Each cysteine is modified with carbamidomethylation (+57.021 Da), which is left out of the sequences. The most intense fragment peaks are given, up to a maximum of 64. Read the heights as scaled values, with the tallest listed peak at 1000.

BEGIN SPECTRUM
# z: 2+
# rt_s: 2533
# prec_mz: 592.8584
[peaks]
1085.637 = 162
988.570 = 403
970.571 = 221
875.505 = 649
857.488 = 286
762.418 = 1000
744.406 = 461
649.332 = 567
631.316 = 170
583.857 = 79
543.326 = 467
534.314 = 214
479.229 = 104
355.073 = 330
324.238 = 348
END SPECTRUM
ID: VPLILGIW[+31.9898]GGK
Chance of being right: 85%
Alternative assignments: n/a
Monoisotopic mass: 1183.6965 Da
Matched intensity: 63%
Precursor neutral mass: 1183.702 Da
Peak identities: y4 at 479.229, y6 at 649.332, y7 at 762.418, y8 at 875.505, y9 at 988.570, y10 at 1085.637, y10^2 at 543.326, prec-18^2 at 583.857

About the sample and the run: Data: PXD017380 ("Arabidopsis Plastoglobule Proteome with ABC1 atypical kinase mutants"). Sample origin: Arabidopsis thaliana. Sample details: strain: Col-0; time: 2.5 weeks growth; medium: soil, 16 hour photoperiod. The proteins underwent trypsin digestion. Measured on Q Exactive.